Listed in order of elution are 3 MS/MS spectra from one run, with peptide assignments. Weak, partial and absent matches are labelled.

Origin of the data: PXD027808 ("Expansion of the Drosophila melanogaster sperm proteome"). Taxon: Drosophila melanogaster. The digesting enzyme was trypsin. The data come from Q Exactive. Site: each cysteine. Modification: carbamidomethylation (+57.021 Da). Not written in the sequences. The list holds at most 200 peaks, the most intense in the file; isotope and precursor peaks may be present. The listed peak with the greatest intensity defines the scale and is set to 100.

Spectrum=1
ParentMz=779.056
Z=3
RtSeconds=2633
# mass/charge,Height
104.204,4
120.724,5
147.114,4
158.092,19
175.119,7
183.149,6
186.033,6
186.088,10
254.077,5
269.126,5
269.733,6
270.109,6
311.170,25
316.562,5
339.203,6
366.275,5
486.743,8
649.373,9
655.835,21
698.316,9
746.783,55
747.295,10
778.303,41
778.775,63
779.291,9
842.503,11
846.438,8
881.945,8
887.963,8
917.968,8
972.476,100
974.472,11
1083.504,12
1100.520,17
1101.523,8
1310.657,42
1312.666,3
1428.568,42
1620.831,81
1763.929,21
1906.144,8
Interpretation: NATNTAAAPVNPIQPANEEEKR
Conf.: good
Calculated mass: 2334.1564 Da | Cleavages seen: 8 of 21 | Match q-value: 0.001
Marked peaks: y8 (972.476), y14 (1620.831), y11 (1310.657), internal-PVN (311.170), y11^2 (655.835), a2 (158.092), y9 (1100.520), y9-NH3 (1083.504), b2 (186.088), b8-NH3 (698.316), y15^2 (846.438), y8^2 (486.743), y9 iso1 (1101.523), y16^2 (881.945), y1 (175.119), internal-PIQ (339.203), b3-NH3 (270.109), b3-H2O (269.126)

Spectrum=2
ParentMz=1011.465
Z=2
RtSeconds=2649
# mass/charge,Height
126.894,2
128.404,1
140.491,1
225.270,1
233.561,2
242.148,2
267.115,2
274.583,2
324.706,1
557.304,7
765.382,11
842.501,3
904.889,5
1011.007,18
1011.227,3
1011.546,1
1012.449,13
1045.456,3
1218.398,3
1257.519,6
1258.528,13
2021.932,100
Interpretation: TLGIQHDPDCPCAGPQQK
Conf.: tentative
Marked peaks: b7 (765.382), y5 (557.304), y11 (1257.519), y9 (1045.456)

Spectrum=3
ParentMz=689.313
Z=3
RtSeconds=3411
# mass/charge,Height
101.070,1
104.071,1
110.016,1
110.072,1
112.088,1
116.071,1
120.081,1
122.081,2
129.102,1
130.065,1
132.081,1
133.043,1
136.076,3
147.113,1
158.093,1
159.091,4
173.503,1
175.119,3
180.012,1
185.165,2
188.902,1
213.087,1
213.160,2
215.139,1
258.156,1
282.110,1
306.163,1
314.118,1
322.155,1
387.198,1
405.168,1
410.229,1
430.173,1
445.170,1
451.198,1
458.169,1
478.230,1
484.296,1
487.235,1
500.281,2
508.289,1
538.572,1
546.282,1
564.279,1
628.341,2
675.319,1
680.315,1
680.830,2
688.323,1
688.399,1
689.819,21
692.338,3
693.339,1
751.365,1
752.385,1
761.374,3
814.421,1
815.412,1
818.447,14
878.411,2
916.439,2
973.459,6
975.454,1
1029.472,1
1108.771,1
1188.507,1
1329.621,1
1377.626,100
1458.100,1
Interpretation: LASHVNEYNCWQIEM(ox)R
Conf.: good
Calculated mass: 2064.9146 Da | Cleavages seen: 8 of 15 | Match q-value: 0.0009 | Protein's organism: Drosophila melanogaster
Marked peaks: imm W (159.091), imm Y (136.076), y1 (175.119), y5 (692.338), y4-CH4SO (500.281), y6 (878.411), y5-CH4SO (628.341), y3 (451.198), imm Q (101.070), y4 (564.279), y3-CH4SO (387.198), b7 (751.365), b10 (1188.507), y6-CH4SO (814.421), imm C(cam) (133.043), y2-CH4SO (258.156), y2 (322.155), y5-NH3 (675.319), b5 (508.289), imm H (110.072), y1-NH3 (158.093), imm R-NH3 (112.088), y5 iso1 (693.339)